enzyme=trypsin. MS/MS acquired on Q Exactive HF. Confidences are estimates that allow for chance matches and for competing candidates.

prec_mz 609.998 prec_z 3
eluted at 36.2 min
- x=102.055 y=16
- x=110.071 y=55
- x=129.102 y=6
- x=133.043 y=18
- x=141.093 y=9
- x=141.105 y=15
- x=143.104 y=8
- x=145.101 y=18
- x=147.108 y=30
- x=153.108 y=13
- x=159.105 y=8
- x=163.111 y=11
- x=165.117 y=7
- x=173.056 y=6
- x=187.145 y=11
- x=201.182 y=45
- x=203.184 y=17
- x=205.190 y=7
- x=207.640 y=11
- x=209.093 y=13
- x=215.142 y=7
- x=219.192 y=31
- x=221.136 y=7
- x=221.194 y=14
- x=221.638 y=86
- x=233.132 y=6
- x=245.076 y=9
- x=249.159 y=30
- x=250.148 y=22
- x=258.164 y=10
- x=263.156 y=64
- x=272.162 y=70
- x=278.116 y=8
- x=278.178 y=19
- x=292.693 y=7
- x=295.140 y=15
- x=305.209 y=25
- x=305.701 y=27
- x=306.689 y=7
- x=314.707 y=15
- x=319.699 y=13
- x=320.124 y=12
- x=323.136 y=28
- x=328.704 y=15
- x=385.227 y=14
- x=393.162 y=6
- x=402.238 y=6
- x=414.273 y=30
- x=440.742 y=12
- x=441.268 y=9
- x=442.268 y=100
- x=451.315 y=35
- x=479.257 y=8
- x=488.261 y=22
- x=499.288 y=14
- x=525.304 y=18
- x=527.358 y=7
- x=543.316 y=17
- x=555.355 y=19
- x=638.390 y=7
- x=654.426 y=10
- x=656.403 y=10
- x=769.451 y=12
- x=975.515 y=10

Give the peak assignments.
102.055 is imm(E), 110.071 is imm(H), 133.043 is imm(C(cam)), 173.056 is internal GD, 221.638 is b1^2, 245.076 is internal DE, 263.156 is b2-H2O^2, 272.162 is b2^2, 305.209 is tag ion, 319.699 is b3-H2O^2, 320.124 is internal FGD, 328.704 is b3^2, 402.238 is b4^2, 414.273 is a1, 442.268 is b1, 451.315 is y1, 479.257 is b6-H2O^2, 488.261 is b6^2, 525.304 is b2-H2O, 543.316 is b2, 638.390 is b3-H2O, 656.403 is b3, 975.515 is b6

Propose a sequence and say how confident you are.
1. [iTRAQ8plex]-HTLFGDELC[Carbamidomethyl]K[iTRAQ8plex] (95%)